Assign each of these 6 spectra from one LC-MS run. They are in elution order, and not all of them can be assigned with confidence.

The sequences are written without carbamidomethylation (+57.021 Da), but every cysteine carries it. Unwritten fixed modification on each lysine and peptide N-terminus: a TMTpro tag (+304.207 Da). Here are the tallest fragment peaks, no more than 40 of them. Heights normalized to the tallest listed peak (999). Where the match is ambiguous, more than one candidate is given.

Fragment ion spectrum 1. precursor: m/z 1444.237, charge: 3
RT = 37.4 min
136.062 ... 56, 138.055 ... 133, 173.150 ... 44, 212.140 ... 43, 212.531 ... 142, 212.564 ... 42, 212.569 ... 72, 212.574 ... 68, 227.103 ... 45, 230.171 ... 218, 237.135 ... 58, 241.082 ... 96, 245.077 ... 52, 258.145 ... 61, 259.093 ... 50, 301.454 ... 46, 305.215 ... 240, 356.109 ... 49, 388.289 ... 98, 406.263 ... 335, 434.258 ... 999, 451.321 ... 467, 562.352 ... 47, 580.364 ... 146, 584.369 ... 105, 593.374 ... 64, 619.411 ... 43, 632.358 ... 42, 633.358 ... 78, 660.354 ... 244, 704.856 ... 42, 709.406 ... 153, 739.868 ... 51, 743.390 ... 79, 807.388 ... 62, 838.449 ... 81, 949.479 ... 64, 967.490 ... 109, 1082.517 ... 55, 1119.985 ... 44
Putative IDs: {"EPEM[Oxidation]PGPREES[Phospho]EEEEEDDEDDDEEDEEEEK isolated at M+2": "85%", "other": "15%"}
Calculated mass: 4327.6776 Da | Explained intensity: 70% | Taxon: Mus musculus | Precursor neutral mass: 4329.689 Da (M+2 peak)
Assignments:
136.062 ... 56 [unassigned], 138.055 ... 133 [unassigned], 173.150 ... 44 [unassigned], 212.140 ... 43 [unassigned], 212.531 ... 142 [unassigned], 212.564 ... 42 [unassigned], 212.569 ... 72 [unassigned], 212.574 ... 68 [unassigned], 227.103 ... 45 [int PE], 230.171 ... 218 [unassigned], 237.135 ... 58 [unassigned], 241.082 ... 96 [int EE-H2O], 245.077 ... 52 [int ED], 258.145 ... 61 [unassigned], 259.093 ... 50 [int EE], 301.454 ... 46 [unassigned], 305.215 ... 240 [cleaved tag], 356.109 ... 49 [unassigned], 388.289 ... 98 [unassigned], 406.263 ... 335 [a1], 434.258 ... 999 [b1], 451.321 ... 467 [y1], 562.352 ... 47 [y2-H2O], 580.364 ... 146 [y2], 584.369 ... 105 [unassigned], 593.374 ... 64 [unassigned], 619.411 ... 43 [unassigned], 632.358 ... 42 [a3], 633.358 ... 78 [a3 isotope], 660.354 ... 244 [b3], 704.856 ... 42 [unassigned], 709.406 ... 153 [y3], 739.868 ... 51 [unassigned], 743.390 ... 79 [b4-CH4SO], 807.388 ... 62 [b4], 838.449 ... 81 [y4], 949.479 ... 64 [y5-H2O], 967.490 ... 109 [y5], 1082.517 ... 55 [y6], 1119.985 ... 44 [unassigned]

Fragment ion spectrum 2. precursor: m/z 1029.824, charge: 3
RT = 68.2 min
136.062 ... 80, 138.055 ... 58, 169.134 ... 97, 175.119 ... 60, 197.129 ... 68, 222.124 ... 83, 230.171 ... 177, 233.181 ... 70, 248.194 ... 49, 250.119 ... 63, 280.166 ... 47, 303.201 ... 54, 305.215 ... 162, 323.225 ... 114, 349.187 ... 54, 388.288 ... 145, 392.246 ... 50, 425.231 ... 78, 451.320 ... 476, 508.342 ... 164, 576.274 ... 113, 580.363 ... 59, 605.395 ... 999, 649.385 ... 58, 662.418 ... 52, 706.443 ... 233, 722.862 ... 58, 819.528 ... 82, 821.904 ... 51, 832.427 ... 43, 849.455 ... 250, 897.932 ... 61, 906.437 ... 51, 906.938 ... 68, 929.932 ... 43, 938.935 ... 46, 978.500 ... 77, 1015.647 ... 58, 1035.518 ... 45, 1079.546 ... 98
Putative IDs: {"SRWDETPAS[Phospho]QM[Oxidation]GGST[Phospho]PVLTPGK isolated at M+1": "60%", "SRWDETPAS[Phospho]QM[Oxidation]GGS[Phospho]TPVLTPGK isolated at M+1": "20%", "SRWDETPASQM[Oxidation]GGS[Phospho]T[Phospho]PVLTPGK isolated at M+1": "10%", "SRWDET[Phospho]PASQM[Oxidation]GGST[Phospho]PVLTPGK isolated at M+1": "5%"}
Taxon: Mus musculus | Precursor neutral mass: 3086.450 Da (M+1 peak)
Assignments (first sequence):
136.062 ... 80 [unassigned], 138.055 ... 58 [unassigned], 169.134 ... 97 [int PV-CO], 175.119 ... 60 [unassigned], 197.129 ... 68 [int PV], 222.124 ... 83 [unassigned], 230.171 ... 177 [unassigned], 233.181 ... 70 [unassigned], 248.194 ... 49 [unassigned], 250.119 ... 63 [unassigned], 280.166 ... 47 [unassigned], 303.201 ... 54 [y3²⁺], 305.215 ... 162 [cleaved tag], 323.225 ... 114 [unassigned], 349.187 ... 54 [unassigned], 388.288 ... 145 [unassigned], 392.246 ... 50 [b1], 425.231 ... 78 [b4²⁺], 451.320 ... 476 [y1], 508.342 ... 164 [y2], 576.274 ... 113 [unassigned], 580.363 ... 59 [unassigned], 605.395 ... 999 [y3], 649.385 ... 58 [unassigned], 662.418 ... 52 [unassigned], 706.443 ... 233 [y4], 722.862 ... 58 [b10-H3PO4²⁺], 819.528 ... 82 [y5], 821.904 ... 51 [unassigned], 832.427 ... 43 [b4-NH3], 849.455 ... 250 [b4], 897.932 ... 61 [unassigned], 906.437 ... 51 [unassigned], 906.938 ... 68 [unassigned], 929.932 ... 43 [unassigned], 938.935 ... 46 [unassigned], 978.500 ... 77 [b5], 1015.647 ... 58 [y7], 1035.518 ... 45 [unassigned], 1079.546 ... 98 [b6]

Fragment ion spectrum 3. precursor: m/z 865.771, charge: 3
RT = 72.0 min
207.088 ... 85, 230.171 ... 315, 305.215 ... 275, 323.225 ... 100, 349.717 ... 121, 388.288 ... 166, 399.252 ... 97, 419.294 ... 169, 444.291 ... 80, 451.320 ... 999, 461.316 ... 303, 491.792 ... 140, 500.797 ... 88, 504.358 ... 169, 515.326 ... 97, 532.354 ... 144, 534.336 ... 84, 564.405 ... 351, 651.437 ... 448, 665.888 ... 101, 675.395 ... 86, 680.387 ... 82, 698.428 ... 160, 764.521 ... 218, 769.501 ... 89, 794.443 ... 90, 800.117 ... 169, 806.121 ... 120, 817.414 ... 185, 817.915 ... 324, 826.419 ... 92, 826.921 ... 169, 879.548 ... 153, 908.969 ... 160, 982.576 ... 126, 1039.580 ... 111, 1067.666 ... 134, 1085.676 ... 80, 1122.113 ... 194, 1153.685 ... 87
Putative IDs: {"RAPS[Phospho]VANIGS[Phospho]HCDLSLK isolated at M+2": "99%"}
Calculated mass: 2592.2782 Da | Explained intensity: 55% | Taxon: Mus musculus | Precursor neutral mass: 2594.291 Da (M+2 peak)
Assignments:
207.088 ... 85 [unassigned], 230.171 ... 315 [unassigned], 305.215 ... 275 [cleaved tag], 323.225 ... 100 [unassigned], 349.717 ... 121 [b4-H3PO4²⁺], 388.288 ... 166 [unassigned], 399.252 ... 97 [b5-H3PO4²⁺], 419.294 ... 169 [unassigned], 444.291 ... 80 [unassigned], 451.320 ... 999 [y1], 461.316 ... 303 [b1], 491.792 ... 140 [b7-H3PO4²⁺], 500.797 ... 88 [unassigned], 504.358 ... 169 [a2], 515.326 ... 97 [b2-NH3], 532.354 ... 144 [b2], 534.336 ... 84 [unassigned], 564.405 ... 351 [y2], 651.437 ... 448 [y3], 665.888 ... 101 [unassigned], 675.395 ... 86 [unassigned], 680.387 ... 82 [unassigned], 698.428 ... 160 [b4-H3PO4], 764.521 ... 218 [y4], 769.501 ... 89 [unassigned], 794.443 ... 90 [unassigned], 800.117 ... 169 [unassigned], 806.121 ... 120 [unassigned], 817.414 ... 185 [unassigned], 817.915 ... 324 [unassigned], 826.419 ... 92 [unassigned], 826.921 ... 169 [unassigned], 879.548 ... 153 [y5], 908.969 ... 160 [unassigned], 982.576 ... 126 [b7-H3PO4], 1039.580 ... 111 [y6], 1067.666 ... 134 [unassigned], 1085.676 ... 80 [unassigned], 1122.113 ... 194 [unassigned], 1153.685 ... 87 [unassigned]

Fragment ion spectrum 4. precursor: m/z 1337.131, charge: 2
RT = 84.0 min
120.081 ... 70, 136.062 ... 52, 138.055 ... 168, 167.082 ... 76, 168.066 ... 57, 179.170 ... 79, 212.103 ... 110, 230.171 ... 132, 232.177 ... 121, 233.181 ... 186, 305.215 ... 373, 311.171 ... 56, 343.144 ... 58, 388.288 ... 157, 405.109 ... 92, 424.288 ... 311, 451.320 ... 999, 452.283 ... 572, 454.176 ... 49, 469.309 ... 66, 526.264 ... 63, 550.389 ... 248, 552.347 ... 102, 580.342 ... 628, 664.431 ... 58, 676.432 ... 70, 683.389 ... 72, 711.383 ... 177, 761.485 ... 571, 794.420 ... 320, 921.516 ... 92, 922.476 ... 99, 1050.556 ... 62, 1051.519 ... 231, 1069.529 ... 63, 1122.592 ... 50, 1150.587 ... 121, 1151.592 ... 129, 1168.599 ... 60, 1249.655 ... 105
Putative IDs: {"FQMT[Phospho]QEVVCDECPNVK isolated at M+1": "99%"}
Calculated mass: 2671.2342 Da | Explained intensity: 79% | Taxon: Mus musculus | Precursor neutral mass: 2672.247 Da (M+1 peak)
Assignments:
120.081 ... 70 [imm F], 136.062 ... 52 [unassigned], 138.055 ... 168 [unassigned], 167.082 ... 76 [unassigned], 168.066 ... 57 [unassigned], 179.170 ... 79 [unassigned], 212.103 ... 110 [int PN], 230.171 ... 132 [unassigned], 232.177 ... 121 [unassigned], 233.181 ... 186 [unassigned], 305.215 ... 373 [cleaved tag], 311.171 ... 56 [int PNV], 343.144 ... 58 [unassigned], 388.288 ... 157 [unassigned], 405.109 ... 92 [int CDE], 424.288 ... 311 [a1], 451.320 ... 999 [y1], 452.283 ... 572 [b1], 454.176 ... 49 [unassigned], 469.309 ... 66 [unassigned], 526.264 ... 63 [unassigned], 550.389 ... 248 [y2], 552.347 ... 102 [a2], 580.342 ... 628 [b2], 664.431 ... 58 [y3], 676.432 ... 70 [unassigned], 683.389 ... 72 [a3], 711.383 ... 177 [b3], 761.485 ... 571 [y4], 794.420 ... 320 [b4-H3PO4], 921.516 ... 92 [y5], 922.476 ... 99 [b5-H3PO4], 1050.556 ... 62 [y6], 1051.519 ... 231 [b6-H3PO4], 1069.529 ... 63 [unassigned], 1122.592 ... 50 [unassigned], 1150.587 ... 121 [b7-H3PO4], 1151.592 ... 129 [b7-H3PO4 isotope], 1168.599 ... 60 [unassigned], 1249.655 ... 105 [b8-H3PO4]

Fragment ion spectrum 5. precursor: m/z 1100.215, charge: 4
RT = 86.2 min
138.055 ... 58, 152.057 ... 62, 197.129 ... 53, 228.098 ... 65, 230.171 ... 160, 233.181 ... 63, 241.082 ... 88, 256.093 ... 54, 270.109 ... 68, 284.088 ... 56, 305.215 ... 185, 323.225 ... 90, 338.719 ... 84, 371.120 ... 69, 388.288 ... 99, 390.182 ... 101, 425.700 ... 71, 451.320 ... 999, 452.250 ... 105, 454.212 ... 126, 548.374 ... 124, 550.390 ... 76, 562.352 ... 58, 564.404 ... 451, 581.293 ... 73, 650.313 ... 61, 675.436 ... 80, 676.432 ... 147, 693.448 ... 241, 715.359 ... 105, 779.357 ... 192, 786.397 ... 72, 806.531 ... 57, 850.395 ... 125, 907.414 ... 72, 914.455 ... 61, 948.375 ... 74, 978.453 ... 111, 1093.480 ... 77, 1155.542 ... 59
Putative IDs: {"M[Oxidation]ES[Phospho]EAGADDS[Phospho]AEEGDLLDDDDNEDRGDDQLELK isolated at M+2": "80%", "M[Oxidation]ES[Phospho]EAGADDS[Phospho]AEEGDLLDDDDN[Deamidated]EDRGDDQLELK isolated at M+1": "5%", "other": "15%"}
Taxon: Mus musculus | Precursor neutral mass: 4396.831 Da (M+2 peak)
Assignments (first sequence):
138.055 ... 58 [unassigned], 152.057 ... 62 [unassigned], 197.129 ... 53 [unassigned], 228.098 ... 65 [unassigned], 230.171 ... 160 [unassigned], 233.181 ... 63 [unassigned], 241.082 ... 88 [unassigned], 256.093 ... 54 [unassigned], 270.109 ... 68 [unassigned], 284.088 ... 56 [unassigned], 305.215 ... 185 [cleaved tag], 323.225 ... 90 [unassigned], 338.719 ... 84 [unassigned], 371.120 ... 69 [unassigned], 388.288 ... 99 [unassigned], 390.182 ... 101 [unassigned], 425.700 ... 71 [unassigned], 451.320 ... 999 [y1], 452.250 ... 105 [b1], 454.212 ... 126 [unassigned], 548.374 ... 124 [unassigned], 550.390 ... 76 [unassigned], 562.352 ... 58 [unassigned], 564.404 ... 451 [y2], 581.293 ... 73 [b2], 650.313 ... 61 [b3-H3PO4], 675.436 ... 80 [y3-H2O], 676.432 ... 147 [unassigned], 693.448 ... 241 [y3], 715.359 ... 105 [unassigned], 779.357 ... 192 [b4-H3PO4], 786.397 ... 72 [unassigned], 806.531 ... 57 [y4], 850.395 ... 125 [b5-H3PO4], 907.414 ... 72 [b6-H3PO4], 914.455 ... 61 [unassigned], 948.375 ... 74 [b5], 978.453 ... 111 [b7-H3PO4], 1093.480 ... 77 [b8-H3PO4], 1155.542 ... 59 [unassigned]

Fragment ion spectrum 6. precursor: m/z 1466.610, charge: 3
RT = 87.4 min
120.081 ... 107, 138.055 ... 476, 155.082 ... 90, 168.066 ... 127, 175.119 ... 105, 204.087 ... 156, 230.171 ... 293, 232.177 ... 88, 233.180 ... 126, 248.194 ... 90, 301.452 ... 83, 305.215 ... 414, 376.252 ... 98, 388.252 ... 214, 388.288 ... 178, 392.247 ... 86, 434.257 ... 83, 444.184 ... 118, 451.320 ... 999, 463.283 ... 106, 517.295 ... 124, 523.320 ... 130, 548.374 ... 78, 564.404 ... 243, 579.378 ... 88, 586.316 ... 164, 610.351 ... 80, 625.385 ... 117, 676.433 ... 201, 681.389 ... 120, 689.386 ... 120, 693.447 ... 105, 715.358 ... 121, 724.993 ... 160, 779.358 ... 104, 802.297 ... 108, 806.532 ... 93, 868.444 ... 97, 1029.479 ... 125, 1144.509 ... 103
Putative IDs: {"M[Oxidation]ES[Phospho]EAGADDS[Phospho]AEEGDLLDDDDNEDRGDDQLELK isolated at M+2": "60%", "other": "40%"}
Precursor neutral mass: 4396.808 Da (M+2 peak)
Assignments:
120.081 ... 107 [unassigned], 138.055 ... 476 [unassigned], 155.082 ... 90 [unassigned], 168.066 ... 127 [unassigned], 175.119 ... 105 [unassigned], 204.087 ... 156 [unassigned], 230.171 ... 293 [unassigned], 232.177 ... 88 [unassigned], 233.180 ... 126 [unassigned], 248.194 ... 90 [unassigned], 301.452 ... 83 [unassigned], 305.215 ... 414 [cleaved tag], 376.252 ... 98 [unassigned], 388.252 ... 214 [unassigned], 388.288 ... 178 [unassigned], 392.247 ... 86 [unassigned], 434.257 ... 83 [unassigned], 444.184 ... 118 [int DRGD], 451.320 ... 999 [y1], 463.283 ... 106 [unassigned], 517.295 ... 124 [b2-CH4SO], 523.320 ... 130 [unassigned], 548.374 ... 78 [unassigned], 564.404 ... 243 [y2], 579.378 ... 88 [unassigned], 586.316 ... 164 [unassigned], 610.351 ... 80 [unassigned], 625.385 ... 117 [unassigned], 676.433 ... 201 [unassigned], 681.389 ... 120 [unassigned], 689.386 ... 120 [y9²⁺], 693.447 ... 105 [y3], 715.358 ... 121 [unassigned], 724.993 ... 160 [unassigned], 779.358 ... 104 [b4-H3PO4], 802.297 ... 108 [unassigned], 806.532 ... 93 [y4], 868.444 ... 97 [y12²⁺], 1029.479 ... 125 [unassigned], 1144.509 ... 103 [unassigned]

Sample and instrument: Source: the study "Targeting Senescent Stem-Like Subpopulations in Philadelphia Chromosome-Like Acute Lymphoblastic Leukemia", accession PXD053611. The sample derives from Mus musculus. The sample: run type: fraction series; material: leukemia cells from xenograft; health: CRLF2-rearranged Ph-like B-cell acute lymphoblastic leukemia; treatment: ruxolitinib in vivo; extract: TiO2 phosphopeptide enrichment; mixed channels: ruxolitinib 0, 3, 7, 28, 56 days in two xenograft models; fraction: 4. Protease for the digest: trypsin. Spectra were acquired by HCD fragmentation; the instrument was Q Exactive HF.